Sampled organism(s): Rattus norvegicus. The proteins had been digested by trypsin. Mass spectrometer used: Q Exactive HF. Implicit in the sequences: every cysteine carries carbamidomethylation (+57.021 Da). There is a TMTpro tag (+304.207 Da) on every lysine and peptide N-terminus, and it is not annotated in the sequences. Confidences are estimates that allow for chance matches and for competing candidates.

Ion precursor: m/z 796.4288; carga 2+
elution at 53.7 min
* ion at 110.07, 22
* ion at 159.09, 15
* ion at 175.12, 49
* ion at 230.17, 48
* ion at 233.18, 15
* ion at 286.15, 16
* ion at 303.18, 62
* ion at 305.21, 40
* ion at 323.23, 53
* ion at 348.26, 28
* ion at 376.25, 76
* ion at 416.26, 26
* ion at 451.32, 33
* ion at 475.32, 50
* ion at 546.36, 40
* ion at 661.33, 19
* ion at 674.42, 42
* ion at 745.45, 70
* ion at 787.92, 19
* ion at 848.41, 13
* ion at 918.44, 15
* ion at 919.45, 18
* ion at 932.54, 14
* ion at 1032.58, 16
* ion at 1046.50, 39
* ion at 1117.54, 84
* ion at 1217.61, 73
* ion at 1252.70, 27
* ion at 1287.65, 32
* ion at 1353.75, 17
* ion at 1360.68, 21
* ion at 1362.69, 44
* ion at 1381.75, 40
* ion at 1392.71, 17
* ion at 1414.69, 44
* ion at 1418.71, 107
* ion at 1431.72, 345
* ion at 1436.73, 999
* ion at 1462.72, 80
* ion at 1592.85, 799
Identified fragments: {"175.12": "y1 +R", "303.18": "y2 +Q", "661.33": "y5 +TQE", "918.44": "y7 +AW", "1046.50": "y8 +Q", "1117.54": "y9 +A", "376.25": "b1 +A", "475.32": "b2 +V", "546.36": "b3 +A", "674.42": "b4 +Q", "745.45": "b5 +A", "1032.58": "b7 +WT", "286.15": "y2-NH3", "348.26": "a1", "159.09": "W immonium", "305.21": "tag ion"}
Proposed sequence: AVAQAWTQEQR
Assignment confidence: 99%
Lower-ranked matches: none in contention
Mods: only the fixed ones; Molecular formula: C63[13C]7H111N19[15N]2O21; Calculated monoisotopic mass: 1590.8439 Da; Error: -0.5 ppm; Cleavages seen: 9 of 10; Taxon: Rattus norvegicus; Order not shown by the fragments: Q8-E9